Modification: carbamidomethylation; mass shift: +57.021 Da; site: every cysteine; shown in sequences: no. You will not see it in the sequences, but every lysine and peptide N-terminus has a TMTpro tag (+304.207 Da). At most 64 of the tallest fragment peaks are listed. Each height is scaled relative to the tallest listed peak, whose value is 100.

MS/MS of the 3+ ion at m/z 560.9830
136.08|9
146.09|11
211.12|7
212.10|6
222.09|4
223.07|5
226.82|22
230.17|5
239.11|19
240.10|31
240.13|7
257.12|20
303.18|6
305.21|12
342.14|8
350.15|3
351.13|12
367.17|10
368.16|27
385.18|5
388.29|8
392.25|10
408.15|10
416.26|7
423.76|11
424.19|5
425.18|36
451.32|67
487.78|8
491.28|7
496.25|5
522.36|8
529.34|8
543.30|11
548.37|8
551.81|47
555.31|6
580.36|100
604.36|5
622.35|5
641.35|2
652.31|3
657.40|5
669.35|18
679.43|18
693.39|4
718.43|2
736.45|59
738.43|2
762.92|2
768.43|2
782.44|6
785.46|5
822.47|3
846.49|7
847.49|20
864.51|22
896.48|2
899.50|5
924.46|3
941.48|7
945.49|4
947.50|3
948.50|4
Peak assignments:
m/z 136.08: imm Y
m/z 303.18: y_2
m/z 305.21: tag ion
m/z 392.25: b_1
m/z 416.26: y_3
m/z 529.34: y_4
m/z 555.31: b_2
m/z 641.35: a_3
m/z 657.40: y_5
m/z 669.35: b_3
m/z 768.43: y_6-NH3
m/z 782.44: b_4
m/z 785.46: y_6
m/z 896.48: b_5
m/z 899.50: y_7
ID: SYNLNQQLLQR (90%)
Calculated mass: 1679.9280 Da | Error: -0.5 ppm | Intensity explained: 13% | Bonds covered: 9 of 10 | Precursor neutral mass: 1679.927 Da | Stretches of unproven order: Q10-R11

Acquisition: Proteolytic enzyme: trypsin. The measurements were made on Orbitrap Fusion Lumos.